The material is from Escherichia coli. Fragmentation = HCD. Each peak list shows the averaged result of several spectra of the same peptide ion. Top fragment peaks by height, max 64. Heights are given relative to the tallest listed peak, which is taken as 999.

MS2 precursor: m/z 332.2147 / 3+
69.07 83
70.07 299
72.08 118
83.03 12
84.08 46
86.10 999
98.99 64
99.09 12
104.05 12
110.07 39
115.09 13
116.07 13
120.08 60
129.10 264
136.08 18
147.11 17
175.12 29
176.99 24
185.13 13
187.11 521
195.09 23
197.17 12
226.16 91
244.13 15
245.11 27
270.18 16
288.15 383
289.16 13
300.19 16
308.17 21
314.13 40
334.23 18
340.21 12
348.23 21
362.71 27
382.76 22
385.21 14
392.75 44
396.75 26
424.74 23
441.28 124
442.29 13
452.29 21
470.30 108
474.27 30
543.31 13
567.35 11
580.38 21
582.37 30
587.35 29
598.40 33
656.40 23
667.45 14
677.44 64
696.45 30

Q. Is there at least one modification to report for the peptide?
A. Negative.

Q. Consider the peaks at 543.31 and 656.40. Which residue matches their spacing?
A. Observed difference: 113.09. Matching residue: leucine or isoleucine (L/I). Residue mass: 113.08.

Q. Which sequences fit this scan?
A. IPKIDKIPA
Assignment confidence: high, 99%
Competing matches: n/a

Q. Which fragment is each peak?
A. y2 187.11 | y3 300.19 | y5 543.31 | y6 656.40 | y7++ 392.75 | y8++ 441.28 | b5 567.35 | b6++ 348.23 | b6-H2O 677.44 | internal PK 226.16 | internal DK 244.13 | internal IDKI 470.30 | internal PKIDK 582.37 | immonium P 70.07 | immonium K-NH3 84.08 | immonium L/I 86.10